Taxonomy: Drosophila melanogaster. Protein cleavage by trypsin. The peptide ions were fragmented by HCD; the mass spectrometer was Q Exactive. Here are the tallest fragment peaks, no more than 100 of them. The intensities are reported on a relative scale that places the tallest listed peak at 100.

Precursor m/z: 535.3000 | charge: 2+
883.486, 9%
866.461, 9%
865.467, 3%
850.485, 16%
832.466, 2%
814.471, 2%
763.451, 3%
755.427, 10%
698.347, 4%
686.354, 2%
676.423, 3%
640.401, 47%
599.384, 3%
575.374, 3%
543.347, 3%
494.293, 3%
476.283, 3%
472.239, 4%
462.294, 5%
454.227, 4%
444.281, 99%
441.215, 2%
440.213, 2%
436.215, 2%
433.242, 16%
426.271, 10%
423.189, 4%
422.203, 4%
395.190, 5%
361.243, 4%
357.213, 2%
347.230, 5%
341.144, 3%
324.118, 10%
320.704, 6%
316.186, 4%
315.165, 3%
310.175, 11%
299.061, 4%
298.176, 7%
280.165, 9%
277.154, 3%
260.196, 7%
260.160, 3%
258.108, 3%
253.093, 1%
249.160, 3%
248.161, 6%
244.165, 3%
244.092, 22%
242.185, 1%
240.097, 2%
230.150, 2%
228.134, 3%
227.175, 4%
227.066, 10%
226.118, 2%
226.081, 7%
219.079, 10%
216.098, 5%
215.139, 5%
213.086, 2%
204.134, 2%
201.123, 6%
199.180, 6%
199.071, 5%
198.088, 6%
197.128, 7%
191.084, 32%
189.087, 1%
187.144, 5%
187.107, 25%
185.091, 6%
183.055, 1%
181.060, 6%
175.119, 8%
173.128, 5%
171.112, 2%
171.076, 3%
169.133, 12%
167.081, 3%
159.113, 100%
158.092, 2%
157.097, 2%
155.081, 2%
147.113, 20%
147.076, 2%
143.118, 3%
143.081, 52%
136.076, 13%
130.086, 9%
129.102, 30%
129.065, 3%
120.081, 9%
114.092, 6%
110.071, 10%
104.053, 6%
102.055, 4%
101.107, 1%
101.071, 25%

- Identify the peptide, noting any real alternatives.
  SVQDPVPSIK
Conf.: 99%

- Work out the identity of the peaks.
  imm. Q 101.071
imm. K 101.107
y1-H2O 129.102
y1-NH3 130.086
y1 147.113
int(PS-CO) 157.097
a2 159.113
int(PS-H2O) 167.081
int(PV-CO) 169.133
int(SI-CO) 173.128
int(PS) 185.091
b2 187.107
int(PV) 197.128
int(SI) 201.123
int(DP) 213.086
int(QD-CO) 216.098
int(VQ) 228.134
y2-H2O 242.185
int(QD) 244.092
y2 260.196
int(PSI-H2O) 280.165
int(PSI) 298.176
b3 315.165
y6^2+ 320.704
int(QDP) 341.144
y3 347.230
y4-H2O 426.271
y8-H2O^2+ 433.242
int(VQDP) 440.213
y4 444.281
int(PVPSI) 494.293
y5 543.347
y6 640.401
y7 755.427
y8-NH3 866.461
y8 883.486

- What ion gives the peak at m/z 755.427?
  The peak at m/z 755.427 belongs to y7, i.e. the last 7 residues (DPVPSIK), charge 1+.

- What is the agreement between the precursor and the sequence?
  Theoretical m/z = 535.2980, thus error = +3.7 ppm.

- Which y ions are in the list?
  y1, y2, y3, y4, y5, y6, y7 and y8.

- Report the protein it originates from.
  Ribosomal L1 domain-containing protein CG13096 (CG13096, Q9VLK2), residues 156 to 165.